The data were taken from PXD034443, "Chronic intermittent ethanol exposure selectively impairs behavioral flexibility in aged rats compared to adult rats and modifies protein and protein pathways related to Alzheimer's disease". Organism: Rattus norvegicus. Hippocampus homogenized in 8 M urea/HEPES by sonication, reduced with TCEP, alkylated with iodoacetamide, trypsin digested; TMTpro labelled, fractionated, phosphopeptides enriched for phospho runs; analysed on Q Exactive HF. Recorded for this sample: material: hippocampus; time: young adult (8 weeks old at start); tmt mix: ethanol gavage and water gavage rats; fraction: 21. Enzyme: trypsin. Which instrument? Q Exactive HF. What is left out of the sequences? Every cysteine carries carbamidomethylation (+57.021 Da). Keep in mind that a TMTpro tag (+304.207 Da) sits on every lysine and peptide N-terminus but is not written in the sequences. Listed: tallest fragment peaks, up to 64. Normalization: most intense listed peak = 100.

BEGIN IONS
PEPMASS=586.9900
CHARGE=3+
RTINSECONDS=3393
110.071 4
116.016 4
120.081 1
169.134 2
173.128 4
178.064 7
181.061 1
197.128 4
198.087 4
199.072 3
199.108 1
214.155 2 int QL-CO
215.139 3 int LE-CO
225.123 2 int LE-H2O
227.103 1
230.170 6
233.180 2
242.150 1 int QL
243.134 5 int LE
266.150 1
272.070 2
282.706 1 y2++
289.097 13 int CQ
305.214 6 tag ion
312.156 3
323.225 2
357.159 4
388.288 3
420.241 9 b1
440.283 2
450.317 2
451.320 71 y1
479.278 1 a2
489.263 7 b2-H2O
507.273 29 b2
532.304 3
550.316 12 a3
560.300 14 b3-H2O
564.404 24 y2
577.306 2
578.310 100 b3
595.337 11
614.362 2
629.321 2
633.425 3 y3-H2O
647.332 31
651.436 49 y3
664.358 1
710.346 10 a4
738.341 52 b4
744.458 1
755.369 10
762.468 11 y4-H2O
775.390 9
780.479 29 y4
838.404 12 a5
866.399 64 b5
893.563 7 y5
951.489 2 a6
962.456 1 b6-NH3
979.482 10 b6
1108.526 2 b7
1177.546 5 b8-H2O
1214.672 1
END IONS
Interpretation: DSACQLESLK (confidence 99%)
Modified residues: only the fixed ones
Molecular formula: C62[13C]14H129N15[15N]4O25S
Mass error: +0.2 ppm
Backbone bonds with an ion: 9 of 9
Source protein: Ribonuclease inhibitor (Rnh1, P29315)
Location: 191-200
Stretches of unproven order: none